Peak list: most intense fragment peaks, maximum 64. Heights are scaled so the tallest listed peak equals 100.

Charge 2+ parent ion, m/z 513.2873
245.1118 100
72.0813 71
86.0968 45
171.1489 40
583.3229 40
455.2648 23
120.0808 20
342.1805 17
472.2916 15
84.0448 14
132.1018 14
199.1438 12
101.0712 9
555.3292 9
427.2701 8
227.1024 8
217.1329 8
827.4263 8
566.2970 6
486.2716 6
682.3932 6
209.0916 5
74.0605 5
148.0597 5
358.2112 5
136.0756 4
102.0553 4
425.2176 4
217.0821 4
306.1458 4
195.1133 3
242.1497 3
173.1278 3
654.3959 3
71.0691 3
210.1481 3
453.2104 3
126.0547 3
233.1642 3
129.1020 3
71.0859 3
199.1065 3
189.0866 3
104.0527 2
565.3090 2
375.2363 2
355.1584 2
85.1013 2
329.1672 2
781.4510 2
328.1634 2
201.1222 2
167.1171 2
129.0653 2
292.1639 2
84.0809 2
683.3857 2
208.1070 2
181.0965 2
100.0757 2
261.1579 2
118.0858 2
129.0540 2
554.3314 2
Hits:
  PPPPPPVVPE (near certain)
PTMs: none; Molecular formula: C50H76N10O13; Precursor error: +0.7 ppm; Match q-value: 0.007; Protein's organism: Homo sapiens
Labelled peaks: 72.0813 is V immonium, 84.0448 is E-H2O immonium, 102.0553 is E immonium, 148.0597 is y1, 167.1171 is a2, 171.1489 is VV-CO internal, 195.1133 is b2, 199.1438 is VV internal, 227.1024 is y2-H2O, 245.1118 is y2, 292.1639 is b3, 486.2716 is b5, 555.3292 is a6, 565.3090 is b6-H2O, 583.3229 is b6, 654.3959 is a7, 682.3932 is b7, 781.4510 is b8

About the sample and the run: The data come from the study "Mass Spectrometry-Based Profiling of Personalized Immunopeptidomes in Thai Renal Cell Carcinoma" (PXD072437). Organism(s): Homo sapiens. The sample: material: kidney tumour tissue; clinical group: renal cell carcinoma; extract: HLA class I immunopeptides (W6/32 immunoprecipitation); fraction: 5. No enzymatic digestion preceded the measurement of these peptides. Instrument = Q Exactive HF.